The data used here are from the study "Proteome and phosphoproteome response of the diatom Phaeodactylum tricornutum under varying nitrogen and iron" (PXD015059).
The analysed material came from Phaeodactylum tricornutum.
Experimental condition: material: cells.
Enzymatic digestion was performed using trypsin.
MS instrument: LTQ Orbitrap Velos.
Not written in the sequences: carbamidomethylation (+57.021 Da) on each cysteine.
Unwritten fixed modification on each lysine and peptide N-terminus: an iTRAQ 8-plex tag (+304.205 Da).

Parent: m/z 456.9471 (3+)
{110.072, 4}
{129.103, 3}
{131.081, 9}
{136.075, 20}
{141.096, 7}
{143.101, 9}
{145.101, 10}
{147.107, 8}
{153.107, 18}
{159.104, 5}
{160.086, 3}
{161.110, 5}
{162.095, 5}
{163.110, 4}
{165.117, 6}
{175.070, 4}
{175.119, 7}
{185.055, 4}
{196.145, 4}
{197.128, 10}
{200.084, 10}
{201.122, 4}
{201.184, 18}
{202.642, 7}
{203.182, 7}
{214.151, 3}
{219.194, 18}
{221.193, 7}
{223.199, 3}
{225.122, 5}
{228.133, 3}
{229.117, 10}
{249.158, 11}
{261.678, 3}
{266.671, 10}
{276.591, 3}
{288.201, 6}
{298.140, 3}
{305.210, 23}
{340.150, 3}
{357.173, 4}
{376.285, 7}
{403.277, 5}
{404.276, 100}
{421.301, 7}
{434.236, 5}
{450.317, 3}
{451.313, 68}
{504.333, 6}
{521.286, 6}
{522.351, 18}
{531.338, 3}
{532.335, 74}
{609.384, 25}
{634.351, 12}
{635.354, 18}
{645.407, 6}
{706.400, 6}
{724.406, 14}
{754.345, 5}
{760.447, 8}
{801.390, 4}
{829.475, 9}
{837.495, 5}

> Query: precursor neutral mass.
It is 1367.819 Da, since (m/z − 1.00728) × 3 gives that value.

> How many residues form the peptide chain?
7 residues.

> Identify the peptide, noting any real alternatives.
VQLDSAK (confidence 0.99)

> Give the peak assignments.
m/z 201.122: int LD-CO
m/z 229.117: int LD
m/z 261.678: y2²⁺
m/z 305.210: cleaved tag
m/z 357.173: int QLD
m/z 376.285: a1
m/z 404.276: b1
m/z 451.313: y1
m/z 504.333: a2
m/z 522.351: y2
m/z 532.335: b2
m/z 609.384: y3
m/z 645.407: b3
m/z 706.400: y4-H2O
m/z 724.406: y4
m/z 760.447: b4
m/z 829.475: b5-H2O
m/z 837.495: y5

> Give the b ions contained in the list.
b1, b2, b3 and b4.

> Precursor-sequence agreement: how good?
m/z (calc) = 456.9484; error = -2.9 ppm.

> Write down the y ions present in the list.
y1, y2, y3, y4 and y5.

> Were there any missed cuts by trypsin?
There are none.